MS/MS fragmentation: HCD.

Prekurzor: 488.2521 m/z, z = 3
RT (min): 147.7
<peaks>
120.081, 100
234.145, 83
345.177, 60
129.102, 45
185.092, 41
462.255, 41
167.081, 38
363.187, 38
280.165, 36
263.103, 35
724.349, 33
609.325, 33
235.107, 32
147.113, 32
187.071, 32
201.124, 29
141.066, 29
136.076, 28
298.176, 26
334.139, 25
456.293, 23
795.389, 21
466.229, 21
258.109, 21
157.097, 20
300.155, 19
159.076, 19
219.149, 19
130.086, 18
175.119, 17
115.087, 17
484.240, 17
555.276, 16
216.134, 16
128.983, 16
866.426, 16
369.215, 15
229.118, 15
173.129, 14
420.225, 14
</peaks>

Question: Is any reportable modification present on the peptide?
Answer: No, nothing to report.

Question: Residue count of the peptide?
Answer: The peptide is 14 residues long.

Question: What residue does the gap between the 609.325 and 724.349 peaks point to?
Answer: The match is aspartate (D): gap 115.024, residue mass 115.027.

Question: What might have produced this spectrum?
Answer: ADLPSLAADFVESK
Estimated probability: 0.99

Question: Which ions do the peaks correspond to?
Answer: 120.081 (imm F), 129.102 (y1-H2O), 130.086 (y1-NH3), 147.113 (y1), 157.097 (int. PS-CO), 159.076 (a2), 167.081 (int. PS-H2O), 173.129 (int. SL-CO), 185.092 (int. PS), 187.071 (b2), 201.124 (int. SL), 216.134 (y2-H2O), 229.118 (int. DL), 234.145 (y2), 235.107 (int. DF-CO), 258.109 (int. AAD), 263.103 (int. DF), 280.165 (int. LPS-H2O), 298.176 (int. LPS), 300.155 (b3), 334.139 (int. ADF), 345.177 (y3-H2O), 363.187 (y3), 369.215 (int. PSLA), 462.255 (y4), 466.229 (b5-H2O), 484.240 (b5), 555.276 (int. PSLAAD), 609.325 (y5), 724.349 (y6), 795.389 (y7), 866.426 (y8)

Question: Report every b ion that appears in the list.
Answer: b2, b3 and b5.

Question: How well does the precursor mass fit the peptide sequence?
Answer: Taking 488.2523 as the calculated m/z, the error equals -0.4 ppm.

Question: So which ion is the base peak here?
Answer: m/z 120.081 represents imm F, namely the immonium ion of phenylalanine.

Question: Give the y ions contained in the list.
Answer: y1, y2, y3, y4, y5, y6, y7 and y8.